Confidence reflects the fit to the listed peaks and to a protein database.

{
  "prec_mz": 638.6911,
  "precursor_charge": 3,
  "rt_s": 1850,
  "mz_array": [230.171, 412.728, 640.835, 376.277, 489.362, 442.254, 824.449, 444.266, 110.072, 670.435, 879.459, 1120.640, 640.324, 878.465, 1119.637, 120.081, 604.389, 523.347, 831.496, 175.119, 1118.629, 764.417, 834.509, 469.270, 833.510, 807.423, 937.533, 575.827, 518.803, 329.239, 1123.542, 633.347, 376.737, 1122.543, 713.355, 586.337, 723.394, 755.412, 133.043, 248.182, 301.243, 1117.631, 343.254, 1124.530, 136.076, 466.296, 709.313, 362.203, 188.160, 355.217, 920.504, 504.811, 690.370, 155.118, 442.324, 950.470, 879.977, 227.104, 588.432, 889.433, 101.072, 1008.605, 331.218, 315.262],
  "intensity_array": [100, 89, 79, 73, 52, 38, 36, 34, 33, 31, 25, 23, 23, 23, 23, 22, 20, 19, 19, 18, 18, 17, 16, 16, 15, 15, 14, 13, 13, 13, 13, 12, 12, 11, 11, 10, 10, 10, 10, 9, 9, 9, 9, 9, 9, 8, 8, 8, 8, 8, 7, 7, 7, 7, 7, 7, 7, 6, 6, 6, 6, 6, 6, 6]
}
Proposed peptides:
1. (tmt)-PRPEDIVNC(cam)DLK(tmt) (99%)
Modifications: a TMT 6/10/11-plex tag on the N-terminus, carbamidomethylation on C9 and a TMT 6/10/11-plex tag on K12
Formula: C77[13C]8H142N20[15N]2O25S
Calculated mass: 1913.0446 Da
Explained intensity: 43%
Bond coverage: 8 of 11
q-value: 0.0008
From protein: Alpha-parvin (PARVA, Q9NVD7)
Location: 344-355
Protein's organism: Homo sapiens
Measured neutral mass: 1913.051 Da
Order taken from the database: P1-E4
Explained peaks: C(cam) immonium = 133.043, cleaved tag = 230.171, b4²⁺ = 355.217, y1 = 376.277, b5²⁺ = 412.728, b2-NH3 = 466.296, b6²⁺ = 469.270, y2 = 489.362, b7²⁺ = 518.803, b8²⁺ = 575.827, y3 = 604.389, b10²⁺ = 713.355, y4 = 764.417, b5-NH3 = 807.423, b5 = 824.449, y5 = 878.465, b6-NH3 = 920.504, b6 = 937.533

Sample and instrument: In terms of species, the sample is from Homo sapiens. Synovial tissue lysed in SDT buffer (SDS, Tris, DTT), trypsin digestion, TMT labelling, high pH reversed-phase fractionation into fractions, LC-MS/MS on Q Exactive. Experimental condition: run type: fraction series; material: synovial tissue; mixed groups: rheumatoid arthritis pools and osteoarthritis pools; extract: high pH reversed-phase peptide fraction. Digest: trypsin. Instrument: Q Exactive, HCD.